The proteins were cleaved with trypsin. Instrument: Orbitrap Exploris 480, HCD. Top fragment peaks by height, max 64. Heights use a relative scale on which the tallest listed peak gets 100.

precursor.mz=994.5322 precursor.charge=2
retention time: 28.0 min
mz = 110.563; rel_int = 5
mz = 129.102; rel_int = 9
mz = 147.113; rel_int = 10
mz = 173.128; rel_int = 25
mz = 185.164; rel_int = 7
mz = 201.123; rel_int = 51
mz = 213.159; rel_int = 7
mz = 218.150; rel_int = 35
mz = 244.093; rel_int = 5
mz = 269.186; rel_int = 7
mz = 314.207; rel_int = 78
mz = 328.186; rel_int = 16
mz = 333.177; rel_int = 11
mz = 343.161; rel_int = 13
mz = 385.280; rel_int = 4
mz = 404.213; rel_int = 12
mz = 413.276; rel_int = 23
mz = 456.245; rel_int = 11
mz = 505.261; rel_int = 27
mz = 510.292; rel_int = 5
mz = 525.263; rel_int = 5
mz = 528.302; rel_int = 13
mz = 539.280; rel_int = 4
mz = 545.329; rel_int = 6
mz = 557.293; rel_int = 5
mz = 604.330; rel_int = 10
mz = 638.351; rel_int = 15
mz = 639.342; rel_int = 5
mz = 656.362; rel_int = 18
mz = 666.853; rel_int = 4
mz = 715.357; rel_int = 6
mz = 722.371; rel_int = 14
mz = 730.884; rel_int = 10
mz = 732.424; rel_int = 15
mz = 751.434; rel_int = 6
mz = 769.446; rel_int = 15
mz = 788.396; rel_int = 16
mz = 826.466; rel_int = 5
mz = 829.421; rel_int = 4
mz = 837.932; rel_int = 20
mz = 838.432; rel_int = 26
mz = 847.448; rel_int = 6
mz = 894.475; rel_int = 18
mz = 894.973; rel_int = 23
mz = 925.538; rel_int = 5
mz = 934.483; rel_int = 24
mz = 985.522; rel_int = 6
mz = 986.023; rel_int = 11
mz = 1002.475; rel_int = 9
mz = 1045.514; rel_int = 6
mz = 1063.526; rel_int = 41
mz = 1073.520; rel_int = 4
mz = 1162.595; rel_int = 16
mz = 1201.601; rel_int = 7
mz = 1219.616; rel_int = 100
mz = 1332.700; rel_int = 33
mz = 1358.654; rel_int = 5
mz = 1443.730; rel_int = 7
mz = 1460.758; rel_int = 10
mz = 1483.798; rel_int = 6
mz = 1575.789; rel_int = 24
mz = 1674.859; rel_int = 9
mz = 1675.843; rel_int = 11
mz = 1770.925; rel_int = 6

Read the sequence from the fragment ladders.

The precursor, m/z 994.5322 with charge state 2+, has neutral mass 1987.050 Da.

For the y series, read from the C-terminus and start from water plus a proton (19.018):
y1 147.113: +128.095 = K
y2 218.150: +71.037 = A
y3 333.177: +115.027 = D
y4 404.213: +71.036 = A
y5 505.261: +101.048 = T
y6 604.330: +99.069 = V
y7 732.424: +128.094 = K
y8 847.448: +115.024 = D
y9 934.483: +87.035 = S
y10 1063.526: +129.043 = E
y11 1162.595: +99.069 = V
y12 1219.616: +57.021 = G
y13 1332.700: +113.084 = L/I
y14 1460.758: +128.058 = Q
y15 1575.789: +115.031 = D
y16 1674.859: +99.070 = V
From the last y ion up to MH+: 313.20 = an unassigned stretch

The b ladder begins at 1.007 (a proton) and is read from the N-terminus:
b2 201.123: +200.116 = a gap that may be L/I + S, or T + V (this step gives no order)
b3 314.207: +113.084 = L/I
b4 413.276: +99.069 = V
b5 528.302: +115.026 = D
b6 656.362: +128.060 = Q
b7 769.446: +113.084 = L/I
b8 826.466: +57.020 = G
b9 925.538: +99.072 = V
b ion 1483.798: +558.260 = an unassigned stretch
b ion 1770.925: +287.127 = a gap that may be M + R, or T + W (this step gives no order)
Going from the last b ion to the whole peptide (MH+ minus water): 199.12 = a gap that may be A + K (this step gives no order)

Reading, N- to C-terminus: [200.116 Da]LVDQLGVESDKVTADAK (unresolved stretches are given as masses). Read L as L or I.

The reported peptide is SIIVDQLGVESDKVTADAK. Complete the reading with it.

The gap of 200.116 is SI, calculated 200.116.
The peptide's calculated mass is 1987.047 Da.

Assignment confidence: firm
Peak assignments: 147.113: y1; 218.150: y2; 333.177: y3; 404.213: y4; 505.261: y5; 604.330: y6; 732.424: y7; 847.448: y8; 934.483: y9; 1063.526: y10; 1162.595: y11; 1219.616: y12; 1332.700: y13; 666.853: y13^2+; 1460.758: y14; 730.884: y14^2+; 1575.789: y15; 788.396: y15^2+; 1674.859: y16; 837.932: y16^2+; 894.475: y17^2+; 201.123: b2; 314.207: b3; 413.276: b4; 528.302: b5; 656.362: b6; 769.446: b7; 826.466: b8; 925.538: b9; 1483.798: b14; 1770.925: b17; 129.102: y1-H2O; 1045.514: y10-H2O; 1201.601: y12-H2O; 1443.730: y14-NH3; 722.371: y14-NH3^2+; 829.421: y16-NH3^2+; 510.292: b5-H2O; 638.351: b6-H2O; 751.434: b7-H2O; 173.128: a2; 385.280: a4; 985.522: p-H2O^2+; 986.023: p-NH3^2+; 185.164: internal IV-CO; 213.159: internal IV; 244.093: internal DQ; 328.186: internal IVD; 343.161: internal VDQ; 456.245: internal IVDQ; 838.432: y16^2+ iso1; 894.973: y17^2+ iso1